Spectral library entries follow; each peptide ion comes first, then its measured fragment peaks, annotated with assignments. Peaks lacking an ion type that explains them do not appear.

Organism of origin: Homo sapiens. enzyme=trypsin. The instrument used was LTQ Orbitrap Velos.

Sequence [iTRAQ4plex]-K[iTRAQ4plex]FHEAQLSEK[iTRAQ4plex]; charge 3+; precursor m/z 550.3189
<peaks>
(110.072 334) "imm H"
(291.216 962) "y1"
(351.223 457) "b3^2"
(402.248 246) "y2-H2O"
(415.744 680) "b4^2"
(420.260 186) "y2"
(451.262 626) "b5^2"
(507.292 1000) "y3"
(515.292 791) "b6^2"
(544.647 239) "p-NH3^3"
(544.981 288) "p-NH3^3+i"
(620.377 585) "y4"
(731.411 229) "y5-NH3"
(819.474 201) "y6"
</peaks>
ID confidence: very high, 99%

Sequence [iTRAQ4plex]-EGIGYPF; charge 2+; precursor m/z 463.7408
<peaks>
(120.081 56) "imm F"
(136.076 928) "imm Y"
(145.108 41) "cleaved tag"
(166.086 50) "y1"
(263.139 986) "y2"
(473.284 344) "a4"
(483.271 16) "b4-H2O"
(501.280 1000) "b4"
(636.347 42) "a5"
(664.342 28) "b5"
</peaks>
ID confidence: high, 85%

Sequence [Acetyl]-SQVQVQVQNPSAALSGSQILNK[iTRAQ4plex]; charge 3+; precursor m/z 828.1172
<peaks>
(200.139 58) "internal QV-CO"
(212.102 53) "internal NP"
(228.134 219) "internal QV"
(238.119 57) "internal PSA-H2O"
(240.098 1000) "b2-H2O"
(243.109 66) "internal QN"
(256.129 46) "internal PSA"
(258.109 332) "b2"
(291.215 258) "y1"
(327.167 76) "internal PSAA"
(327.201 52) "internal VQV"
(329.182 123) "a3"
(339.166 171) "b3-H2O"
(342.177 54) "internal VQN"
(356.193 152) "internal QVQ"
(357.176 592) "b3"
(388.234 45) "y2-NH3"
(405.258 282) "y2"
(455.262 54) "internal QVQV"
(470.236 38) "internal QVQN"
(485.236 199) "b4"
(518.343 327) "y3"
(584.305 245) "b5"
(631.427 161) "y4"
(759.484 41) "y5"
(811.434 61) "b7"
(846.516 69) "y6"
(903.538 155) "y7"
(990.570 112) "y8"
(1174.692 40) "y10"
</peaks>
ID confidence: very high, 99%

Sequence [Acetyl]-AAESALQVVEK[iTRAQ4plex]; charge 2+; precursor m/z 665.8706
<peaks>
(102.055 96) "imm E"
(157.097 67) "a2"
(173.092 73) "internal AE-CO"
(185.092 581) "b2"
(200.139 76) "internal QV-CO"
(201.087 560) "internal AE"
(228.134 65) "internal QV"
(242.150 242) "internal LQ"
(270.108 874) "internal AES-H2O"
(272.160 60) "internal SAL"
(286.139 49) "a3"
(288.119 135) "internal AES"
(291.215 1000) "y1"
(313.187 74) "internal ALQ"
(314.134 425) "b3"
(341.218 61) "internal LQV"
(383.156 886) "b4-H2O"
(401.167 134) "b4"
(402.246 378) "y2-H2O"
(420.257 638) "y2"
(454.193 492) "b5-H2O"
(472.202 73) "b5"
(519.326 647) "y3"
(618.394 362) "y4"
(728.441 64) "y5-H2O"
(729.427 179) "y5-NH3"
(746.452 81) "y5"
(859.535 52) "y6"
</peaks>
ID confidence: very high, 99%

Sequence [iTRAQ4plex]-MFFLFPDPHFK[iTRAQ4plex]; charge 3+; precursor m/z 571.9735
<peaks>
(110.071 265) "imm H"
(120.081 291) "imm F"
(145.108 126) "cleaved tag"
(185.092 33) "internal PD-CO"
(207.124 114) "internal PH-CO"
(213.087 91) "internal PD"
(233.165 37) "internal FL-CO"
(235.119 485) "internal PH"
(248.155 43) "a1"
(257.140 37) "internal HF-CO"
(261.160 30) "internal FL"
(276.150 88) "b1"
(285.135 34) "internal HF"
(288.175 688) "y3^2"
(291.215 328) "y1"
(336.702 70) "y4^2"
(423.219 129) "b2"
(438.284 1000) "y2"
(442.741 25) "y6^2"
(542.293 284) "a3"
(570.287 729) "b3"
(575.343 220) "y3"
(655.377 121) "a4"
(672.396 338) "y4"
(683.372 400) "b4"
(802.446 33) "a5"
(830.440 53) "b5"
</peaks>
ID confidence: very high, 99%